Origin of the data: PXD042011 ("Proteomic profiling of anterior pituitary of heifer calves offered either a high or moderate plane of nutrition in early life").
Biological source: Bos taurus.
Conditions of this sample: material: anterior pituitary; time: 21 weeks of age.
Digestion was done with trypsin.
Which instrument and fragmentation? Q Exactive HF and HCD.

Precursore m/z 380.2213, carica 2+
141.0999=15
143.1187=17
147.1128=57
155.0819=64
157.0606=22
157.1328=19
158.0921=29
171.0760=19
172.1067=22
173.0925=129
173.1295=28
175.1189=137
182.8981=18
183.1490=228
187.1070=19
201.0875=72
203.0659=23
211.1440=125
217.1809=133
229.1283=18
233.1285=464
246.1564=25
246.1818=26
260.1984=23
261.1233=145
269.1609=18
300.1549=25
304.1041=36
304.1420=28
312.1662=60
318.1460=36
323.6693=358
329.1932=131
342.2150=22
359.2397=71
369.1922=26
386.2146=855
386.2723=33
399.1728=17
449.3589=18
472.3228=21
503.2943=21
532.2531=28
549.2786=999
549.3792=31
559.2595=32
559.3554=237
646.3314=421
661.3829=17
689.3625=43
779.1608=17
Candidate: AESILAR [0.90]
PTMs: none
Monoisotopic mass: 758.4287 Da
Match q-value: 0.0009
Order not fixed by the main ion series: A1-E2
Ions assigned: {"y1-NH3+": 158.09, "a2+": 173.09, "y1+": 175.12, "b2+": 201.09, "y2-NH3+": 229.13, "y2+": 246.16, "y3-NH3+": 342.22, "y3+": 359.24, "y4+": 472.32, "y5+": 559.36}
Probable second peptide in the scan: LPYGPGR, charge 2, m/z 380.21; its peaks: b2+ 211.14, y3+ 329.19, y4+ 386.21, y5+ 549.28, y6+ 646.33